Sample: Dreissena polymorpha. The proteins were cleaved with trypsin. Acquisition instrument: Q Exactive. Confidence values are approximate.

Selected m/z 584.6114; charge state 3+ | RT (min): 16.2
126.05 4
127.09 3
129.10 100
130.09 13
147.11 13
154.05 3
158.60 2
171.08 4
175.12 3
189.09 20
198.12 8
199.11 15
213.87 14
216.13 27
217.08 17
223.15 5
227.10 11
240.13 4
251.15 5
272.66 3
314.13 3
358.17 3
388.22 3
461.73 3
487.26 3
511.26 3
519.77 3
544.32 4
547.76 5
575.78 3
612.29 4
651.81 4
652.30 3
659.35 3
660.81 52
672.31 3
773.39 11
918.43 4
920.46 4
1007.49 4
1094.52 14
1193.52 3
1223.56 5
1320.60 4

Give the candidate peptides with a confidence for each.
SESKPESSFNDRGPSK
Confidence: 0.99

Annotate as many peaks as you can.
| m/z | ion |
|---|---|
| 129.10 | y1-H2O |
| 660.81 | y12++ |
| 216.13 | y2-H2O |
| 189.09 | a2 |
| 217.08 | b2 |
| 199.11 | internal PE-CO |
| 1094.52 | y10 |
| 147.11 | y1 |
| 130.09 | y1-NH3 |
| 773.39 | y7 |
| 227.10 | internal PE |
| 1223.56 | y11 |
| 547.76 | y10++ |
| 1007.49 | y9 |
| 612.29 | y11++ |
| 651.81 | y12-H2O++ |
| 544.32 | y5 |
| 1320.60 | y12 |
| 920.46 | y8 |
| 272.66 | y5++ |
| 388.22 | y4 |
| 659.35 | y6 |
| 314.13 | internal PES |
| 652.30 | y12-NH3++ |
| 511.26 | b5-H2O |